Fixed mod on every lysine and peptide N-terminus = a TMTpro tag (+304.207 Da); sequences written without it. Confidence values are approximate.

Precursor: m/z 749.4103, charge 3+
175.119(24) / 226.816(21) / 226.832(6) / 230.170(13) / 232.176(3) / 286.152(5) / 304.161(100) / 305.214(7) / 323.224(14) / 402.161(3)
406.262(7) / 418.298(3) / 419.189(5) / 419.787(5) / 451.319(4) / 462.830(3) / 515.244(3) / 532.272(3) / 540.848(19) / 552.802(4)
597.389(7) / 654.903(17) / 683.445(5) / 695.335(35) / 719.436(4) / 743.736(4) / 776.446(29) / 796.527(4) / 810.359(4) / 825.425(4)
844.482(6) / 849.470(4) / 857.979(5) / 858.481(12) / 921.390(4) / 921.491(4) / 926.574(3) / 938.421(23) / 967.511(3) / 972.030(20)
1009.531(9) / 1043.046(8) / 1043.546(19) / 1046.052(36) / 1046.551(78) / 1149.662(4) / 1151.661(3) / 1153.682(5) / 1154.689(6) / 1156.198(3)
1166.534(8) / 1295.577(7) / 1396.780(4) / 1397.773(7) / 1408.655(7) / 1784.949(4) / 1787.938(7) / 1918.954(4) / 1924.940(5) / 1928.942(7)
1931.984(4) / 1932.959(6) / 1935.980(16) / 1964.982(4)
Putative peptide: TKIELDQDYIDER 99%
Modified residues: only the fixed ones
Chemical formula: C86[13C]14H162N20[15N]4O33
Precursor mass error: +0.2 ppm
Bond coverage: 12 of 12
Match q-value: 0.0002
Annotation:
175.119(24) y1 / 226.816(21) unassigned / 226.832(6) unassigned / 230.170(13) unassigned / 232.176(3) unassigned / 286.152(5) y2-H2O / 304.161(100) y2 / 305.214(7) tag ion / 323.224(14) unassigned / 402.161(3) y3-NH3
406.262(7) b1 / 418.298(3) unassigned / 419.189(5) y3 / 419.787(5) b2++ / 451.319(4) unassigned / 462.830(3) unassigned / 515.244(3) y4-NH3 / 532.272(3) y4 / 540.848(19) b4++ / 552.802(4) unassigned
597.389(7) b5++ / 654.903(17) b6++ / 683.445(5) unassigned / 695.335(35) y5 / 719.436(4) unassigned / 743.736(4) p-NH3+++ / 776.446(29) b8++ / 796.527(4) unassigned / 810.359(4) y6 / 825.425(4) unassigned
844.482(6) unassigned / 849.470(4) b9-NH3++ / 857.979(5) b9++ / 858.481(12) unassigned / 921.390(4) y7-NH3 / 921.491(4) unassigned / 926.574(3) unassigned / 938.421(23) y7 / 967.511(3) unassigned / 972.030(20) b11++
1009.531(9) unassigned / 1043.046(8) unassigned / 1043.546(19) unassigned / 1046.052(36) unassigned / 1046.551(78) unassigned / 1149.662(4) unassigned / 1151.661(3) unassigned / 1153.682(5) unassigned / 1154.689(6) unassigned / 1156.198(3) unassigned
1166.534(8) y9 / 1295.577(7) y10 / 1396.780(4) unassigned / 1397.773(7) unassigned / 1408.655(7) y11 / 1784.949(4) unassigned / 1787.938(7) unassigned / 1918.954(4) unassigned / 1924.940(5) unassigned / 1928.942(7) unassigned
1931.984(4) unassigned / 1932.959(6) unassigned / 1935.980(16) unassigned / 1964.982(4) unassigned

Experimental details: For digestion, trypsin was used. Data were collected on Orbitrap Fusion Lumos.